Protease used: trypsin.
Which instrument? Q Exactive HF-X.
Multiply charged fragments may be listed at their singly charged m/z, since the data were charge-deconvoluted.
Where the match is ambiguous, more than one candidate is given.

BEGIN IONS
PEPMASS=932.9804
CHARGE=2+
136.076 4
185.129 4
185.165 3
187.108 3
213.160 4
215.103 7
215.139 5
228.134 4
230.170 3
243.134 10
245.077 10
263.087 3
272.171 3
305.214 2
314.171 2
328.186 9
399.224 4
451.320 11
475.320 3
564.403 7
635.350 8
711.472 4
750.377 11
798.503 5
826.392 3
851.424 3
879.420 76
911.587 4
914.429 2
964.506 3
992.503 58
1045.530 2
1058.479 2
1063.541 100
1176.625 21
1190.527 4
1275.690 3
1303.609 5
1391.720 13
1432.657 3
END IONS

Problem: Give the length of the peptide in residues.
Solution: 14 residues long.

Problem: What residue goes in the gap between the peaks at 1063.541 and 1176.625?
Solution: Between the peaks lies a gap of 113.084, matching leucine or isoleucine (L/I), for which the residue mass is 113.084.

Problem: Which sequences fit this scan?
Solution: [TMTpro]-GLC[Carbamidomethyl]DELALVDVLED, 0.99

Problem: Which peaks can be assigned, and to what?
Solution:
- 185.129: int LA
- 185.165: int LV-CO
- 187.108: int VD-CO
- 213.160: int LV
- 215.103: int VD
- 215.139: int EL-CO
- 243.134: int EL
- 245.077: y2-H2O
- 263.087: y2
- 305.214: whole tag
- 314.171: int ELA
- 328.186: int LVD
- 399.224: int ALVD
- 475.320: b2
- 635.350: b3
- 750.377: b4
- 851.424: a5
- 879.420: b5
- 964.506: a6
- 992.503: b6
- 1045.530: b7-H2O
- 1063.541: b7
- 1176.625: b8
- 1275.690: b9

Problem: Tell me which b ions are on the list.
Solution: b2, b3, b4, b5, b6, b7, b8 and b9.